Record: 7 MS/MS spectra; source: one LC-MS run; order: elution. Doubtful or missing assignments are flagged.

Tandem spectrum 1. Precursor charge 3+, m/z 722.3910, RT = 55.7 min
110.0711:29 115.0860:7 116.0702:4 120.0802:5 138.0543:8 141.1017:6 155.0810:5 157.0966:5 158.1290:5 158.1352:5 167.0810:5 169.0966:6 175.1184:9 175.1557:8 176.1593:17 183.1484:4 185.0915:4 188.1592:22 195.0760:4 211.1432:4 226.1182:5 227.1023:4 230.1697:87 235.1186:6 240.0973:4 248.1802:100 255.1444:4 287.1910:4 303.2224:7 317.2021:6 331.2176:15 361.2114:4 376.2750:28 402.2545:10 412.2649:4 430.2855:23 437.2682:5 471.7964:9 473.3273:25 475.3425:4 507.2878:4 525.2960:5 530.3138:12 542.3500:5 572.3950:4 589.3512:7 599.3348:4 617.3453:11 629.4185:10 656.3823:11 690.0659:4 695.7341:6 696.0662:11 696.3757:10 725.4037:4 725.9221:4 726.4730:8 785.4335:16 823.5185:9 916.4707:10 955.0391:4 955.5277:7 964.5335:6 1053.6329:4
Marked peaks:
376.2750: y(1) +K[+229.1629]
473.3273: y(2) +P
331.2176: b(1) +[+229.1629]-T
402.2545: b(2) +A
530.3138: b(3) +Q
617.3453: b(4) +S
785.4335: b(6) +PA
916.4707: b(7) +M
542.3500: y(3)-H3PO4
725.9221: y(12)-H3PO4++
599.3348: b(4)-H2O
303.2224: a(1)
589.3512: a(4)
230.1697: tag ion
Best match: [+229.1629]-TAQSPAMVGSPIRS[+79.9663]PK[+229.1629], medium or [+229.1629]-TAQSPAMVGS[+79.9663]PIRSPK[+229.1629], very low
Source protein: Transcription initiation factor TFIID subunit 3 (TAF3, Q5VWG9) | Species: Homo sapiens

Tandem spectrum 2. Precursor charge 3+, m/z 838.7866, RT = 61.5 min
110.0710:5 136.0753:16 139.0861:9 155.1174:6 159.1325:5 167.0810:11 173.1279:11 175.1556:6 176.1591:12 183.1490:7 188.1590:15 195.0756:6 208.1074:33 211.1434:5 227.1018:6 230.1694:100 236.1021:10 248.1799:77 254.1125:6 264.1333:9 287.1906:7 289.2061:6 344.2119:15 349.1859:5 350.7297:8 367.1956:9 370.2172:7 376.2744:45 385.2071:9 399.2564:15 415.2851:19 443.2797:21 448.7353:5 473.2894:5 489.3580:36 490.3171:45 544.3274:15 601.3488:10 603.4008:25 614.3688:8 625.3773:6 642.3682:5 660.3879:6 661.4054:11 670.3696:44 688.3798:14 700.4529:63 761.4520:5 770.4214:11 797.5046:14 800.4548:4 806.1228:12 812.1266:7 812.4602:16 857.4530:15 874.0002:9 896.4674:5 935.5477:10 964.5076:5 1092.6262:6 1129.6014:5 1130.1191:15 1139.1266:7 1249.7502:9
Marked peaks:
376.2744: y(1) +K[+229.1629]
489.3580: y(2) +L
661.4054: y(4) +GD
1249.7502: y(8)
625.3773: y(8)++
874.0002: y(13)++
287.1906: b(1) +[+229.1629]-G
344.2119: b(2) +G
443.2797: b(3) +V
544.3274: b(4) +T
601.3488: b(5) +G
670.3696: b(6)-H3PO4
896.4674: b(8)-H3PO4
964.5076: b(17)-H3PO4++
415.2851: a(3)
806.1228: precursor-H3PO4+++
230.1694: tag ion
Best match: [+229.1629]-GGVTGS[+79.9663]PEASISGSK[+229.1629]GDLK[+229.1629], fairly high
Modified residues: a TMT 6/10/11-plex tag on the N-terminus, phosphorylation on S6, a TMT 6/10/11-plex tag on K15 and a TMT 6/10/11-plex tag on K19 | Precursor error: +1.3 ppm | Share of listed intensity explained: 38% | Bond coverage: 10 of 18 | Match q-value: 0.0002 | Source protein: Neuroblast differentiation-associated protein AHNAK (AHNAK, Q09666) | Species: Homo sapiens

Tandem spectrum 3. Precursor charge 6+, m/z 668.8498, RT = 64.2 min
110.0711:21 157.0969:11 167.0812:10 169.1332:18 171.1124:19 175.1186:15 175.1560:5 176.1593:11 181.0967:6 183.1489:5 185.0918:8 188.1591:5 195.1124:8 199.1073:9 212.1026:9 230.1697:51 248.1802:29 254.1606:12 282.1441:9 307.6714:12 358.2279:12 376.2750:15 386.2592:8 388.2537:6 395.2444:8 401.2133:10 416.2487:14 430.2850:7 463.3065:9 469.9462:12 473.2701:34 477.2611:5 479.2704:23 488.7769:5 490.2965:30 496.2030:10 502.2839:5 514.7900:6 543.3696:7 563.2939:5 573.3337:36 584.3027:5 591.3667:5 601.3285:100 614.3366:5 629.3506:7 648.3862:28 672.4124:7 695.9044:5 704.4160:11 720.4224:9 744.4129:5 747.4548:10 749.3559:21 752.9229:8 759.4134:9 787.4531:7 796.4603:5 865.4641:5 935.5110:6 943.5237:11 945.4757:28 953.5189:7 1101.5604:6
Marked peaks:
175.1186: y(1) +R
401.2133: y(3) +PE
614.3366: y(5) +GR
307.6714: y(5)++
953.5189: y(8) +PLE
477.2611: y(8)++
704.4160: y(10)++ +PK[+229.1629]
469.9462: y(10)+++
416.2487: b(1) +[+229.1629]-W
473.2701: b(2) +G
601.3285: b(3) +Q
935.5110: y(8)-H2O
695.9044: y(10)-NH3++
787.4531: y(12)-H3PO4++
943.5237: y(15)-H3PO4++
584.3027: b(3)-NH3
388.2537: a(1)
573.3337: a(3)
282.1441: internal PPS
496.2030: internal PPDAD
563.2939: internal PRPPD
648.3862: internal PTPVPR
230.1697: tag ion
Best match: [+229.1629]-WGQPPSPTPVPRPPDADPNTPS[+79.9663]PK[+229.1629]PLEGRPER, low or [+229.1629]-WGQPPSPTPVPRPPDADPNT[+79.9663]PSPK[+229.1629]PLEGRPER, very low or [+229.1629]-WGQPPS[+79.9663]PTPVPRPPDADPNTPSPK[+229.1629]PLEGRPER, very low or [+229.1629]-WGQPPSPT[+79.9663]PVPRPPDADPNTPSPK[+229.1629]PLEGRPER, very low
Source protein: Chromodomain-helicase-DNA-binding protein 4 (CHD4, Q14839) | Species: Homo sapiens

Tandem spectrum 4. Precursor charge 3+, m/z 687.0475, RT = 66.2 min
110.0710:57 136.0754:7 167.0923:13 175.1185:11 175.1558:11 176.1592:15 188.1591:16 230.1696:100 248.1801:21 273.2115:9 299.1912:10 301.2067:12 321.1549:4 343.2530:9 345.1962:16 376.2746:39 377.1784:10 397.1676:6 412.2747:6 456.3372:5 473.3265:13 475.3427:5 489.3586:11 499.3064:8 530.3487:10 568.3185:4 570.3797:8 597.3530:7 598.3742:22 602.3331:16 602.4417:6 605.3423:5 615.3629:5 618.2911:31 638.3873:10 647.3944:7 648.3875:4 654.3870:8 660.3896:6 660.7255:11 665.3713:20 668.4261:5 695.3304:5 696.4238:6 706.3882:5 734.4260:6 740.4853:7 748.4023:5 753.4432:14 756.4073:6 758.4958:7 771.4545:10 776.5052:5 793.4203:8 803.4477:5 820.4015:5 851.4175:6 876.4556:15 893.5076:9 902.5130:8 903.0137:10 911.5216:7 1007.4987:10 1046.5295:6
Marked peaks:
376.2746: y(1) +K[+229.1629]
489.3586: y(2) +L
602.4417: y(3) +L
345.1962: b(1) +[+229.1629]-D
618.2911: b(4) +TGD
602.3331: b(7)++ +LK[+229.1629]D
758.4958: y(5)-H3PO4
654.3870: precursor-H3PO4+++
230.1696: tag ion
Best match: [+229.1629]-DTGDLK[+229.1629]DSS[+79.9663]LLK[+229.1629], low or [+229.1629]-DTGDLK[+229.1629]DS[+79.9663]SLLK[+229.1629], low
Source protein: La-related protein 7 (LARP7, Q4G0J3) | Species: Homo sapiens

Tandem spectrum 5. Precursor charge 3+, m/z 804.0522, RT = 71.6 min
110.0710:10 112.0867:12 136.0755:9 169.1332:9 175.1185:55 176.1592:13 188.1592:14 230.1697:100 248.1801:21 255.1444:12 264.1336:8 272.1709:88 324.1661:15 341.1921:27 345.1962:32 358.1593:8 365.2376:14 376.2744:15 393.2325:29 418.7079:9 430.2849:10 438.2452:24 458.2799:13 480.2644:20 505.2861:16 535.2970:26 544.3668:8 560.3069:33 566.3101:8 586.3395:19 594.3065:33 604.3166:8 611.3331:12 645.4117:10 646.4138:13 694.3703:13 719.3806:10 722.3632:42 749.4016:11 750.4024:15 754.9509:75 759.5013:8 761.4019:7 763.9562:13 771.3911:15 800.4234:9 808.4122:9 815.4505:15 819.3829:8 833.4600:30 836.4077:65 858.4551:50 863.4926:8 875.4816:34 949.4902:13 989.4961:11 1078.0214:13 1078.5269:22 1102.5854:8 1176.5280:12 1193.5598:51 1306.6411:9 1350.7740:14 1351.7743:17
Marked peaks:
175.1185: y(1) +R
272.1709: y(2) +P
393.2325: b(1) +[+229.1629]-Y
480.2644: b(2) +S
594.3065: b(3) +N
722.3632: b(4) +Q
836.4077: b(5) +N
949.4902: b(6) +L
1078.5269: b(7) +E
1193.5598: b(8) +D
1306.6411: b(9) +L
255.1444: y(2)-NH3
341.1921: y(3)-H3PO4
438.2452: y(4)-H3PO4
535.2970: y(5)-H3PO4
875.4816: y(8)-H3PO4
560.3069: y(10)-H3PO4++
819.3829: b(5)-NH3
1176.5280: b(8)-NH3
365.2376: a(1)
566.3101: a(3)
694.3703: a(4)
808.4122: a(5)
771.3911: precursor-H3PO4+++
358.1593: internal LED
112.0867: R-NH3 immonium
136.0755: Y immonium
230.1697: tag ion
Best match: [+229.1629]-YSNQNLEDLMPSRPPS[+79.9663]PR, high
Modified residues: a TMT 6/10/11-plex tag on the N-terminus and phosphorylation on S16 | Precursor error: -0.1 ppm | Share of listed intensity explained: 58% | Bond coverage: 11 of 17 | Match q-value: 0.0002 | Source protein: Protocadherin Fat 2 (FAT2, Q9NYQ8) | Species: Homo sapiens

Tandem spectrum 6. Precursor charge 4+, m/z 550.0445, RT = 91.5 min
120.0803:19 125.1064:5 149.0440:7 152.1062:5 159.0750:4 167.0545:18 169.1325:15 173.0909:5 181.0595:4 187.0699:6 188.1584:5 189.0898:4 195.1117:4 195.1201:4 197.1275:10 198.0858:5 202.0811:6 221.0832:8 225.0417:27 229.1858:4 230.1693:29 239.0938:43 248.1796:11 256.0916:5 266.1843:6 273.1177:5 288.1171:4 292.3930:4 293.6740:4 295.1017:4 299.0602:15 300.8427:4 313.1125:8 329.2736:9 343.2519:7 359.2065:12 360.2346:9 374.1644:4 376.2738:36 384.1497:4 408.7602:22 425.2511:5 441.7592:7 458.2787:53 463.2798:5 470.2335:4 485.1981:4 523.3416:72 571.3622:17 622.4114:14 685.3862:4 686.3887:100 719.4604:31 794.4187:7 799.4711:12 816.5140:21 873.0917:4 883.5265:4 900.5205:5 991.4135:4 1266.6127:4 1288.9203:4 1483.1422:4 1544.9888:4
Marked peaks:
376.2738: y(1) +K[+229.1629]
523.3416: y(2) +F
622.4114: y(3) +V
719.4604: y(4) +P
360.2346: y(4)++
816.5140: y(5) +P
408.7602: y(5)++
343.2519: b(1) +[+229.1629]-L
458.2787: b(2) +D
571.3622: b(3) +L
686.3887: b(4) +D
799.4711: b(5) +L
900.5205: b(6) +T
159.0750: internal AD-CO
169.1325: internal PV-CO
173.0909: internal TA
187.0699: internal AD
195.1117: internal PP
197.1275: internal PV
288.1171: internal TAD
120.0803: F immonium
230.1693: tag ion
Best match: [+229.1629]-LDLDLTADS[+79.9663]QPPVFK[+229.1629], medium or [+229.1629]-LDLDLT[+79.9663]ADSQPPVFK[+229.1629], very low
Source protein: Transcription intermediary factor 1-beta (TRIM28, Q13263) | Species: Homo sapiens

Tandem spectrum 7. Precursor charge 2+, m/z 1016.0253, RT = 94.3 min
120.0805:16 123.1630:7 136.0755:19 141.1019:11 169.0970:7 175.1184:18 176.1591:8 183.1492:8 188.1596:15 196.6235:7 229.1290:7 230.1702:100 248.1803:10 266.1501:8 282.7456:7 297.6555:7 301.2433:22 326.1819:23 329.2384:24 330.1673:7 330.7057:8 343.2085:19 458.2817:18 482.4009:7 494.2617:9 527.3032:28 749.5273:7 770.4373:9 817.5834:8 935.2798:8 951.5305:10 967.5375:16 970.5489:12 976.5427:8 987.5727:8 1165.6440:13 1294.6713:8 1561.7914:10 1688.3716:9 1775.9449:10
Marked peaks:
175.1184: y(1) +R
343.2085: y(3) +PA
329.2384: b(1) +[+229.1629]-V
458.2817: b(2) +E
229.1290: y(2)-NH3
326.1819: y(3)-NH3
527.3032: b(3)-H3PO4
301.2433: a(1)
330.1673: internal LES
120.0805: F immonium
136.0755: Y immonium
230.1702: tag ion
Best match: [+229.1629]-VES[+79.9663]LESLYFTPIPAR, medium or [+229.1629]-VESLES[+79.9663]LYFTPIPAR, very low or [+229.1629]-VESLESLYFT[+79.9663]PIPAR, very low or [+229.1629]-VESLESLY[+79.9663]FTPIPAR, very low
Source protein: Nuclear mitotic apparatus protein 1 (NUMA1, Q14980) | Species: Homo sapiens

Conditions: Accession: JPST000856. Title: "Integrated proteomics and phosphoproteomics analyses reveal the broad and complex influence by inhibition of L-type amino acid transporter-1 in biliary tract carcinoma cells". Taxonomy: Homo sapiens. The sample: strain: KKU-213; material: biliary tract cancer cells; extract: IMAC phosphopeptide enrichment. Proteins were proteolysed with trypsin. These spectra were measured on Q Exactive.